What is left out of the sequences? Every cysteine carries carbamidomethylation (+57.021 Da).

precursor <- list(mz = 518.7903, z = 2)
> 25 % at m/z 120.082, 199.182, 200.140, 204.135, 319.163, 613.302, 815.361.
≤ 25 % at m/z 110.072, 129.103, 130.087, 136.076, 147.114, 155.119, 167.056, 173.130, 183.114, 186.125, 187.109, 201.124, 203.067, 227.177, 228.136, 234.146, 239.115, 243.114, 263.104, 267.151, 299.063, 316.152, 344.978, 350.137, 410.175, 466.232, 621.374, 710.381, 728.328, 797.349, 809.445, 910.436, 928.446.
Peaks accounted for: imm. F at 120.082, y1-H2O+ at 129.103, y1-NH3+ at 130.087, y1+ at 147.114, a2+ at 200.140, b2+ at 228.136, y2+ at 234.146, int. VDT at 316.152, y6+ at 710.381, y7+ at 809.445
Best match: NLVDTFLSK, very strong
Calculated monoisotopic mass: 1035.5601 Da
Share of listed intensity explained: 25%
Cleavages seen: 4 of 8
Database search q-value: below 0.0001
Taxon: Candida albicans
Precursor neutral mass: 1035.566 Da
Residues the ladder does not order: N1-L2, D4-L7

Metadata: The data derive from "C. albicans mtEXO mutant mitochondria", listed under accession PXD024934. Species sampled: Candida albicans. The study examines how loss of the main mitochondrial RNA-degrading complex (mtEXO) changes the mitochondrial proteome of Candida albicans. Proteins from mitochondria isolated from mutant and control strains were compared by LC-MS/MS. Proteolysis was carried out with trypsin. Spectra from LTQ Orbitrap Elite, fragmentation method HCD.